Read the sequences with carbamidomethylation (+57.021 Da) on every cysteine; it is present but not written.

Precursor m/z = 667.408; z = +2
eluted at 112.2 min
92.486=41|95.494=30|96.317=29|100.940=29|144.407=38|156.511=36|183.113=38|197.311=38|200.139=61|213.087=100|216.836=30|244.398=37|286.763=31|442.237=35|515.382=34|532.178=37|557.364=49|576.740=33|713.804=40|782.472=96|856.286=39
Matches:
1) LLPDLPQPISIK, 60%
Measured neutral mass: 1332.801 Da
Ions assigned:
557.364: y5
782.472: y7

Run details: The origin of the sample is Sparus aurata. Proteins were proteolysed with trypsin. The experiment used Q Exactive as its mass spectrometer.